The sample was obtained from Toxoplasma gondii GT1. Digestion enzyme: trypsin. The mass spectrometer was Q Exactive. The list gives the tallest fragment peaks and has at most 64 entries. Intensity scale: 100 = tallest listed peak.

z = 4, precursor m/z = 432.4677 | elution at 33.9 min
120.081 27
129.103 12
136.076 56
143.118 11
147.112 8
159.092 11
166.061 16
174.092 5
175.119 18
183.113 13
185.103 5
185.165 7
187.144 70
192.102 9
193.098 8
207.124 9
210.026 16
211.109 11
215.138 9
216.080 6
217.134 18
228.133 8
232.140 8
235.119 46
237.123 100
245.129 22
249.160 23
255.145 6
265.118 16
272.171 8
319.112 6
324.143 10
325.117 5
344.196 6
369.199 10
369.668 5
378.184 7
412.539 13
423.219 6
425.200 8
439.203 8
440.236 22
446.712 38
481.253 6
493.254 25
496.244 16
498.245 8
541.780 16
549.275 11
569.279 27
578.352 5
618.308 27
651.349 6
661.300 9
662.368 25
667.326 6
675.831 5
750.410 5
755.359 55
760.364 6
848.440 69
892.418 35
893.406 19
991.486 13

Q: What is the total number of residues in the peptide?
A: Peptide length = 14 residues.

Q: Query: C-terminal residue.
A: Residue: arginine (R).

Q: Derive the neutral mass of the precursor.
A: By the relation M = (m/z − 1.00728) × 4, M is 1725.842 Da.

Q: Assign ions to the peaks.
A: 175.12 -> y1 +R, 232.14 -> y2 +G, 369.20 -> y3 +H, 185.10 -> y3 2+, 440.24 -> y4 +A, 569.28 -> y5 +E, 755.36 -> y6 +W, 378.18 -> y6 2+, 892.42 -> y7 +H, 446.71 -> y7 2+, 991.49 -> y8 +V, 496.24 -> y8 2+, 618.31 -> y10 2+ +PF, 412.54 -> y10 3+, 265.12 -> b2 +TY, 369.67 -> y6-NH3 2+, 237.12 -> a2, 217.13 -> internal-PF-CO, 228.13 -> internal-IN, 245.13 -> internal-PF, 324.14 -> internal-HW, 344.20 -> internal-PFV, 481.25 -> internal-PFVH, 120.08 -> imm(F), 136.08 -> imm(Y), 159.09 -> imm(W)

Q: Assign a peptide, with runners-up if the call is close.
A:
1. TYINPFVHWEAHGR | 99%

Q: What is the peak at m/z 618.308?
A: Ion y10 2+ is the peak at m/z 618.308: the last 10 residues (PFVHWEAHGR), charge 2+.

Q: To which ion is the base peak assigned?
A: The peak at m/z 237.123 is a2: the first 2 residues (TY), charge 1+, minus CO.

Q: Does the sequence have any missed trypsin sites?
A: No missed cleavages.